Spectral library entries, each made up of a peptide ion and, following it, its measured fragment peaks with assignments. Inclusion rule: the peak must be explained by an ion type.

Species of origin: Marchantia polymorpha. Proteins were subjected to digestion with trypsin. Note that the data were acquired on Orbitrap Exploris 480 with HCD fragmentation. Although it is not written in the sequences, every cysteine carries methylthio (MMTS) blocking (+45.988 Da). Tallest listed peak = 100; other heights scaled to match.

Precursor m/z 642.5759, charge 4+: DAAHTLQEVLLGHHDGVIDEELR
	157.108 , 23 = y1-H2O
	159.076 , 56 = a2
	187.071 , 100 = b2
	258.109 , 27 = b3
	288.202 , 33 = y2
	546.288 , 50 = y4
	591.792 , 27 = y10++
	661.317 , 74 = y5
	736.359 , 47 = y13-H2O++
	737.359 , 63 = b7
	745.376 , 53 = y13++
	801.914 , 43 = y14++
	866.400 , 63 = b8
	965.469 , 32 = b9
	1045.514 , 25 = y9
Posterior probability: 99%

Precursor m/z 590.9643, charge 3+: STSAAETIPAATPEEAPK
	129.102 , 13 = y1-H2O
	141.102 , 53 = internal PA-CO
	143.081 , 24 = internal AA
	147.112 , 14 = y1
	159.076 , 10 = internal SA
	161.092 , 28 = a2
	169.097 , 57 = internal PA
	171.076 , 13 = b2-H2O
	189.087 , 28 = b2
	227.102 , 13 = internal PE
	230.113 , 14 = internal SAA
	240.134 , 32 = internal PAA
	244.165 , 40 = y2
	258.108 , 17 = b3-H2O
	270.145 , 9 = internal ATP
	284.123 , 18 = internal AET-H2O
	302.134 , 15 = internal AET
	315.202 , 15 = y3
	329.145 , 21 = b4-H2O
	335.673 , 24 = y6++
	341.181 , 31 = internal PAAT
	356.143 , 15 = internal PEE
	400.181 , 12 = b5-H2O
	418.192 , 11 = b5
	427.182 , 28 = internal PEEA
	444.244 , 11 = y4
	496.755 , 20 = y10-H2O++
	505.760 , 45 = y10++
	529.225 , 11 = b6-H2O
	555.277 , 9 = y5-H2O
	573.283 , 9 = y5
	630.271 , 24 = b7-H2O
	648.281 , 12 = b7
	670.340 , 100 = y6
	743.355 , 9 = b8-H2O
	771.387 , 31 = y7
	824.414 , 8 = y8-H2O
	842.424 , 58 = y8
	895.448 , 9 = y9-H2O
	913.460 , 42 = y9
	992.503 , 23 = y10-H2O
	1010.513 , 83 = y10
Posterior probability: 99%

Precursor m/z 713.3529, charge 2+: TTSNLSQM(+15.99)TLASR
	159.076 , 6 = internal AS
	175.108 , 36 = a2
	175.119 , 14 = y1
	185.092 , 22 = b2-H2O
	200.139 , 8 = internal NL-CO
	202.082 , 33 = internal SN
	203.102 , 37 = b2
	216.098 , 4 = internal SQ
	228.134 , 5 = internal NL
	262.151 , 25 = y2
	272.123 , 15 = b3-H2O
	303.130 , 4 = internal TSN
	315.164 , 7 = internal SNL
	333.188 , 32 = y3
	386.166 , 12 = b4-H2O
	387.152 , 5 = b4-NH3
	404.177 , 11 = b4
	446.271 , 11 = y4
	455.225 , 5 = y8++
	489.266 , 5 = a5
	499.251 , 5 = b5-H2O
	500.236 , 4 = b5-NH3
	517.260 , 14 = b5
	547.318 , 24 = y5
	630.356 , 15 = y6-CH4SO
	694.354 , 26 = y6
	758.414 , 29 = y7-CH4SO
	805.389 , 5 = y7-NH3
	822.413 , 31 = y7
	845.446 , 96 = y8-CH4SO
	891.433 , 8 = y8-H2O
	892.422 , 7 = y8-NH3
	909.445 , 100 = y8
	958.530 , 26 = y9-CH4SO
	1022.528 , 25 = y9
	1072.574 , 16 = y10-CH4SO
	1136.570 , 13 = y10
	1159.604 , 33 = y11-CH4SO
	1206.577 , 7 = y11-NH3
	1223.604 , 27 = y11
Posterior probability: 99%

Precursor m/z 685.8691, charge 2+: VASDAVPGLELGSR
	143.118 , 7 = a2
	171.112 , 8 = b2
	175.119 , 3 = y1
	197.128 , 1 = internal VP
	203.066 , 2 = internal SD
	256.092 , 2 = internal ASD-H2O
	258.144 , 2 = b3
	274.103 , 12 = internal ASD
	286.139 , 3 = internal DAV
	345.140 , 11 = internal ASDA
	345.176 , 1 = a4
	355.160 , 3 = b4-H2O
	373.171 , 7 = b4
	397.208 , 2 = internal PGLE
	414.731 , 5 = y8++
	416.213 , 7 = a5
	426.197 , 5 = b5-H2O
	432.255 , 4 = y4
	444.208 , 14 = b5
	515.282 , 2 = a6
	525.266 , 2 = b6-H2O
	543.277 , 1 = b6
	561.298 , 2 = y5
	731.399 , 7 = y7
	811.430 , 3 = y8-NH3
	828.456 , 100 = y8
	927.524 , 8 = y9
	998.561 , 5 = y10
	1113.588 , 3 = y11
	1200.619 , 7 = y12
	1271.655 , 2 = y13
Posterior probability: 99%

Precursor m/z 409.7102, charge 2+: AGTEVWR
	129.066 , 25 = b2
	131.081 , 9 = internal GT-CO
	141.066 , 21 = internal GT-H2O
	158.092 , 11 = y1-NH3
	159.076 , 11 = internal GT
	159.091 , 12 = immonium W
	175.119 , 80 = y1
	201.123 , 7 = internal EV-CO
	203.102 , 16 = internal TE-CO
	212.102 , 10 = b3-H2O
	213.087 , 11 = internal TE-H2O
	229.118 , 5 = internal EV
	230.113 , 6 = b3
	231.097 , 11 = internal TE
	270.108 , 12 = internal GTE-H2O
	288.119 , 11 = internal GTE
	312.155 , 8 = internal TEV-H2O
	330.165 , 6 = internal TEV
	341.144 , 7 = b4-H2O
	344.171 , 26 = y2-NH3
	361.198 , 51 = y2
	365.187 , 79 = y6-H2O++
	400.704 , 5 = parent-H2O++
	443.238 , 6 = y3-NH3
	460.266 , 100 = y3
	571.296 , 20 = y4-H2O
	589.308 , 96 = y4
	672.345 , 5 = y5-H2O
	690.355 , 30 = y5
	729.369 , 21 = y6-H2O
	747.378 , 54 = y6
Posterior probability: 99%